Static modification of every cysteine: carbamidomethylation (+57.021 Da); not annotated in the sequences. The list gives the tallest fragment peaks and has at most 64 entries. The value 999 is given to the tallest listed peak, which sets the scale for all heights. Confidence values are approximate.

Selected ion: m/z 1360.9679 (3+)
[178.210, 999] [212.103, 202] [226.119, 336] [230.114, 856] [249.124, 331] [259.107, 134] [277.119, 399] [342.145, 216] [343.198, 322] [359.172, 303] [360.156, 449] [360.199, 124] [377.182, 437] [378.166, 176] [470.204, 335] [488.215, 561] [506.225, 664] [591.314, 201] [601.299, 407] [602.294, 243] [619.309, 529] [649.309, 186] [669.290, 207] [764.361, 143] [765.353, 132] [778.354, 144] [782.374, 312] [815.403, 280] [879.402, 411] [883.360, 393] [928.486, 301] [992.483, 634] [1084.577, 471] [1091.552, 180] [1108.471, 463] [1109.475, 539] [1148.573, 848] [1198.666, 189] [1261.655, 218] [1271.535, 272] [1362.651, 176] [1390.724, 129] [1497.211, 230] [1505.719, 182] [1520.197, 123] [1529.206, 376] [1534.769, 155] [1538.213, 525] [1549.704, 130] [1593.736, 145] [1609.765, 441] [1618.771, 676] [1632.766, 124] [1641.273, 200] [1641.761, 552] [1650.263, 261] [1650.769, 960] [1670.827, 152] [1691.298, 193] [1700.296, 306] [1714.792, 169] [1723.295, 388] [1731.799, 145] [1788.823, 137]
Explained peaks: -
Putative peptide: unidentified

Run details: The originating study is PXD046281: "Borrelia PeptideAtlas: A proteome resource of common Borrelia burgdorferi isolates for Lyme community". This sample is of Borreliella burgdorferi origin.